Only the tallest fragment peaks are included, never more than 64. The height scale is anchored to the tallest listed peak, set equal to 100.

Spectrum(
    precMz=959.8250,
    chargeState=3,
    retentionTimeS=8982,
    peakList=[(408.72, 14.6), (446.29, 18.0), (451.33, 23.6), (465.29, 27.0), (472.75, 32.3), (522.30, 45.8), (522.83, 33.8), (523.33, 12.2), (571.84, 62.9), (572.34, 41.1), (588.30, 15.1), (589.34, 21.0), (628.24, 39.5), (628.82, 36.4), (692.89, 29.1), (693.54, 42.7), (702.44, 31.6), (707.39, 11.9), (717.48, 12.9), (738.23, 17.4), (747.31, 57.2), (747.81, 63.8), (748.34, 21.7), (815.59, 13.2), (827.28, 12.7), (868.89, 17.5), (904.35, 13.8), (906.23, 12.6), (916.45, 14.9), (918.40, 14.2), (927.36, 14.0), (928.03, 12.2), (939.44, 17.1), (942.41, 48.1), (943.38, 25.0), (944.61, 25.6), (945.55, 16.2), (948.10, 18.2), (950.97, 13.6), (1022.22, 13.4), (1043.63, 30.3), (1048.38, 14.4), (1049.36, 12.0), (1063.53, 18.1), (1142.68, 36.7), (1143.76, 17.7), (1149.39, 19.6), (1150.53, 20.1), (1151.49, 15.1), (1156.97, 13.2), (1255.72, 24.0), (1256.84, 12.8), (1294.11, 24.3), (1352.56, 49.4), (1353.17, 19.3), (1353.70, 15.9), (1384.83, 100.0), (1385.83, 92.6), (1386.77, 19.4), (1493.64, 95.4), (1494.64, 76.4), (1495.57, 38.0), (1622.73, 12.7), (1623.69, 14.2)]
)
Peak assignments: y4 = 446.29 | y6 +AA = 588.30 | y7 +E = 717.48 | y10 +C(cam)GE = 1063.53 | y11 +S = 1150.53 | y14 +PDM = 1493.64 | y14^2 = 747.81 | y15 +E = 1622.73 | y17^2 +VL = 918.40 | b4 = 589.34 | b5 +L = 702.44 | b6 +L = 815.59 | b7 +E = 944.61 | b7^2 = 472.75 | b8 +V = 1043.63 | b8^2 = 522.30 | b9 +V = 1142.68 | b9^2 = 571.84 | b10 +L = 1255.72 | b11 +E = 1384.83 | b11^2 = 692.89 | b24^2 = 1352.56 | b7 13C = 945.55 | b9 13C = 1143.76 | y11 13C = 1151.49 | b10 13C = 1256.84 | b11 13C = 1385.83 | y14 13C = 1494.64 | y15 13C = 1623.69
Best hit: (tmtpro)-AGVGLLEVVLEPDMSC(cam)GEEAATAVR
Est. probability: 99%
PTMs: a TMTpro tag on the N-terminus and carbamidomethylation on C16
Molecular formula: C116[13C]7H206N30[15N]2O42S2
Calculated monoisotopic mass: 2876.4584 Da
Mass error: -1.8 ppm
Matched intensity: 56%
Cleavages seen: 14 of 24
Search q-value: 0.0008
Taxon: Homo sapiens
Residues the ladder does not order: A1-G4, P12-M14, C16-E18, T22-V24

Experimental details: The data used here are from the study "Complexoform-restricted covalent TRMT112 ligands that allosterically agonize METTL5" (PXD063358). Derived from Homo sapiens. Recorded for this sample: strain: Ramos; material: cells; extract: streptavidin enrichment of probe-labelled proteins (protein-directed ABPP); method: TMT multiplex, MS3, Orbitrap; multiplexed conditions: DMSO or competitors FWG-1A, FWG-1B, FWG-2A, FWG-2B (50 µM, 3 h) followed by alkyne probes FWG-3A, FWG-3B, FWG-4A, FWG-4B (10 µM, 1 h); fraction: 06. Digestion enzyme: trypsin. The fragments were produced by CID. Low-resolution MS/MS; allow 0.5 m/z on fragment masses.